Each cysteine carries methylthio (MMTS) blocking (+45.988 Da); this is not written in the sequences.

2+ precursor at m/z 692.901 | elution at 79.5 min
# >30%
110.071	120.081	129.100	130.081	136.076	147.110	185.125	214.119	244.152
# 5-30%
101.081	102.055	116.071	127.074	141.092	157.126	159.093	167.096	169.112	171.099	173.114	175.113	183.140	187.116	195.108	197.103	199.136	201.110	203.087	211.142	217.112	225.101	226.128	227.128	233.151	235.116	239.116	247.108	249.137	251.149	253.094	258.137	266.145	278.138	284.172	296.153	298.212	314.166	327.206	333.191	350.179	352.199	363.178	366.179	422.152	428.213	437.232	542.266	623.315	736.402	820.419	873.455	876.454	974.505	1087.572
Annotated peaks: 623.315 y_6; 736.402 y_7 +L; 873.455 y_8 +H; 437.232 y_8(2+); 974.505 y_9 +T; 1087.572 y_10 +L; 185.125 b_2 +AL; 298.212 b_3 +I; 352.199 internal-LTH; 110.071 Imm-H; 136.076 Imm-Y
Assignment: ALILTHLYGNAAK
Certainty: 99%
Modifications: none; Elemental formula: C64H105N17O17; Monoisotopic mass: 1383.7874 Da; Protein: UDP-N-acetylbacillosamine transaminase (pglE, Q0P9D3); Position in protein: 125-137; Precursor neutral mass: 1383.787 Da; Residues whose order the peaks leave open: A1-L2, Y8-K13

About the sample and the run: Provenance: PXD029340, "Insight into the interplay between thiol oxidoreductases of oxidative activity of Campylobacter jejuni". The sample under study is from Campylobacter jejuni subsp. jejuni 81116. The sample: strain: 81116; genome: CP000814; material: cells; extract: periplasmic proteins (osmotic shock, TCA precipitation); medium: BHI with 5% fetal bovine serum; time: 16-18 h; setting: microaerobic, 37 °C. Peptides were generated by digestion with trypsin. MS used: Q Exactive.